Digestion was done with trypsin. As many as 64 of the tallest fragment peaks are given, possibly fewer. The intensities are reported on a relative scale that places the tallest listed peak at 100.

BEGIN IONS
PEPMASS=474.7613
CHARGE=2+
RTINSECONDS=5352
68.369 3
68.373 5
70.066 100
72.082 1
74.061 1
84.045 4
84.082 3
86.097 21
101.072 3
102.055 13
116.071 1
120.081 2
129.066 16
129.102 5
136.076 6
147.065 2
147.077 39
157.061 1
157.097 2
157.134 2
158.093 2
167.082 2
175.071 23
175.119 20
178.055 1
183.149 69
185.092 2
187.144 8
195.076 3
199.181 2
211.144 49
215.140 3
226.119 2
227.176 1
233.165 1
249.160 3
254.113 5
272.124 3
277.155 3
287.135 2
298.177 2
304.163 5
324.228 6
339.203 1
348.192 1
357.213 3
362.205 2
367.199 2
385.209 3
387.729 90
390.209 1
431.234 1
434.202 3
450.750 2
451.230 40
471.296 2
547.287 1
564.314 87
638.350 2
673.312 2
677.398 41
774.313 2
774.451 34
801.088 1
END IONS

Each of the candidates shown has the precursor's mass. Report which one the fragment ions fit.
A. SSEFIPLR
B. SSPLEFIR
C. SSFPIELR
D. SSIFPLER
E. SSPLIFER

E (SSPLIFER). Count the b and y ions that match: 4 for A, 9 for B, 4 for C, 5 for D and 11 for E.

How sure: confident, 99%
Peak labels: immonium P (70.066), y_6^2 (387.729), y_4 (564.314), int(PL-CO) (183.149), int(PL) (211.144), y_5 (677.398), y_3 (451.230), a_2 (147.077), y_6 (774.451), b_2 (175.071), immonium L/I (86.097), y_1 (175.119), immonium E (102.055), int(PLI) (324.228), y_2 (304.163), b_3-H2O (254.113), immonium E-H2O (84.045), y_3-NH3 (434.202), b_4 (385.209), b_3 (272.124), a_4 (357.213), immonium F (120.081), y_2-NH3 (287.135), int(SPL) (298.177), int(SP) (185.092), int(LI-CO) (199.181), y_1-NH3 (158.093), int(PLIF) (471.296), int(SP-H2O) (167.082), int(SP-CO) (157.097), b_4-H2O (367.199), y_5^2 (339.203), y_4-NH3 (547.287), int(LI) (227.176), b_2-H2O (157.061)